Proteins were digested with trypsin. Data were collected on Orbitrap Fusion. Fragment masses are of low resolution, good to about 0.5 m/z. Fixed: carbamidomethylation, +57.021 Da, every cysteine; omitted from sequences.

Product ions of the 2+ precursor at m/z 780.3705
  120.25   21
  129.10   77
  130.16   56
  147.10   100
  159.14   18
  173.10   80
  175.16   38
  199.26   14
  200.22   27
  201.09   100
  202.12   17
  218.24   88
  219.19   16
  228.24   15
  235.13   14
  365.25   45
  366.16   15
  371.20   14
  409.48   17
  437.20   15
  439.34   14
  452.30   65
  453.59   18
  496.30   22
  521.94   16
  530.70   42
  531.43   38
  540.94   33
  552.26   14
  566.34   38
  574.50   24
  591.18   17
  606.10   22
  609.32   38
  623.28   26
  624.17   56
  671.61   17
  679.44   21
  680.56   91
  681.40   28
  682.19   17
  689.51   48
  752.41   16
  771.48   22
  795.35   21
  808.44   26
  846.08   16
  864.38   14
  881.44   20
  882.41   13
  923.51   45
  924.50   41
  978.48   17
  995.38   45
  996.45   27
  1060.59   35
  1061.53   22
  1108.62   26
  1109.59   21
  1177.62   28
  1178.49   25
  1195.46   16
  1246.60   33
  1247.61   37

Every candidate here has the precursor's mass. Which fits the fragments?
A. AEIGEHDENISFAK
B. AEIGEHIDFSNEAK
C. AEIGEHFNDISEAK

The answer is A.

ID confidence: confident, 99%
Fragment matches: y(1) +K at 147.10; y(2) +A at 218.24; y(3) +F at 365.25; y(4) +S at 452.30; y(6) +NI at 679.44; y(7) +E at 808.44; y(8) +D at 923.51; y(9) +H at 1060.59; y(9)(2+) at 530.70; y(11) +GE at 1246.60; y(12)(2+) +I at 680.56; b(2) +AE at 201.09; b(4) +IG at 371.20; b(7) +EHD at 752.41; b(8) +E at 881.44; b(9) +N at 995.38; b(10) +I at 1108.62; b(11) +S at 1195.46; y(1)-18 at 129.10; y(2)-18 at 200.22; y(9)-18(2+) at 521.94; b(9)-17 at 978.48; b(11)-18 at 1177.62; a(2) at 173.10; a(6) at 609.32; parent-18(2+) at 771.48; immonium F at 120.25; y(3) M+1 at 366.16; b(8) M+1 at 882.41; b(9) M+1 at 996.45; y(9) M+1 at 1061.53; b(10) M+1 at 1109.59